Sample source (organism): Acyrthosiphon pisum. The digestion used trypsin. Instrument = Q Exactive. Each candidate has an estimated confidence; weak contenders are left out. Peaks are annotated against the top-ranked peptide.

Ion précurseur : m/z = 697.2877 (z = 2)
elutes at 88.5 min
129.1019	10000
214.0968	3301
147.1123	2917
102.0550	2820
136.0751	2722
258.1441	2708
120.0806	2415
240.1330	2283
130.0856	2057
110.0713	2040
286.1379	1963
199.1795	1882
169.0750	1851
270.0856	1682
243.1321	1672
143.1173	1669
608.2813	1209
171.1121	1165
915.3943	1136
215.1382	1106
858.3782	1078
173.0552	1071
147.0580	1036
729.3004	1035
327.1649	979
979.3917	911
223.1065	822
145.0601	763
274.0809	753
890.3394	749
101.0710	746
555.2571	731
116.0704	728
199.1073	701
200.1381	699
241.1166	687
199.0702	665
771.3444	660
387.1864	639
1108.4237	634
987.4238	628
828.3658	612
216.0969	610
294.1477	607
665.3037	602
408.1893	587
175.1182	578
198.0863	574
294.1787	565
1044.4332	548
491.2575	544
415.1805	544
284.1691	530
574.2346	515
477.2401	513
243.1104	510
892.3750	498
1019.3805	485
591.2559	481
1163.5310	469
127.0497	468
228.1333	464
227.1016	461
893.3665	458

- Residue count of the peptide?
  The peptide has 11 residues.

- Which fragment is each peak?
  147.1123  y1
294.1477  y2
408.1893  y3
555.2571  y4
729.3004  y5
892.3750  y6
979.3917  y7
173.0552  b2
286.1379  b3
415.1805  b4
129.1019  y1-H2O
130.0856  y1-NH3
491.2575  y4-CH4SO
665.3037  y5-CH4SO
828.3658  y6-CH4SO
915.3943  y7-CH4SO
145.0601  a2
258.1441  a3
387.1864  a4
102.0550  E immonium
120.0806  F immonium
136.0751  Y immonium

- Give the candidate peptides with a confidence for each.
  N[Deamidated]GLESYC[Propionamide]FNM[Oxidation]K, confident, 98%

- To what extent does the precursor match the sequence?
  The error is -5.8 ppm relative to the theoretical m/z of 697.2918.